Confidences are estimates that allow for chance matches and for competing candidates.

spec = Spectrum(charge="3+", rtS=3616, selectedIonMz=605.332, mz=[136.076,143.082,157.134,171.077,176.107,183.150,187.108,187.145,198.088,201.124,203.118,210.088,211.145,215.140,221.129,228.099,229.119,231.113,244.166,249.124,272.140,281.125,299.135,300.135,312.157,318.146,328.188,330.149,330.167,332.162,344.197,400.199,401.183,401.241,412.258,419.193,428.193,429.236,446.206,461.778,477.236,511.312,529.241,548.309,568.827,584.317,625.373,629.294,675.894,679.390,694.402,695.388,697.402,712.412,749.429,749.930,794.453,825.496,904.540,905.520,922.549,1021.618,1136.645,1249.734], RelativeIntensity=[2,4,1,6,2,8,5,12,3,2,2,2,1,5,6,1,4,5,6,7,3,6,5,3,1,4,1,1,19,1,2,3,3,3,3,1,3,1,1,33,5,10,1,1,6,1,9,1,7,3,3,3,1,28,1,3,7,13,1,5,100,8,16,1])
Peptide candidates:
1. AGSTFTIDVPISGRPAPK, almost certain, 99%
Mods: none | Monoisotopic mass: 1812.9734 Da | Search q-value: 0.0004 | Protein: Titin (Ttn, A2ASS6) | Organism: Mus musculus | Stretches of unproven order: A1-T4, S12-R14, P15-A16, P17-K18
Annotation:
244.166,y2
412.258,y4
712.412,y7
825.496,y8
922.549,y9
461.778,y9(2+)
1021.618,y10
511.312,y10(2+)
1136.645,y11
568.827,y11(2+)
1249.734,y12
675.894,y13(2+)
749.429,y14(2+)
694.402,y7-H2O
695.388,y7-NH3
904.540,y9-H2O
905.520,y9-NH3
198.088,b3-H2O
299.135,b4-H2O
446.206,b5-H2O
183.150,internal PI-CO
187.145,internal TI-CO
201.124,internal IS
211.145,internal PI
215.140,internal TI
221.129,internal TF-CO
229.119,internal ID
231.113,internal TF-H2O
249.124,internal TF
312.157,internal DVP
328.188,internal IDV
330.167,internal TID
429.236,internal TIDV
477.236,internal FTID

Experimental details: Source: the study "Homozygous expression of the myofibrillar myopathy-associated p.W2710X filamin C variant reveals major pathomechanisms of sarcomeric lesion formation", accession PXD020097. Species sampled: Mus musculus. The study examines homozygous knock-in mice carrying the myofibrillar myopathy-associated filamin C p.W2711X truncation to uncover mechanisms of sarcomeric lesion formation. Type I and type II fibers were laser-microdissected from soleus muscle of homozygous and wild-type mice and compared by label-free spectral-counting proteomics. Experimental condition: material: soleus muscle fiber sarcoplasm, laser-microdissected; extract: tryptic digest. Digested with trypsin. MS/MS acquired on Q Exactive.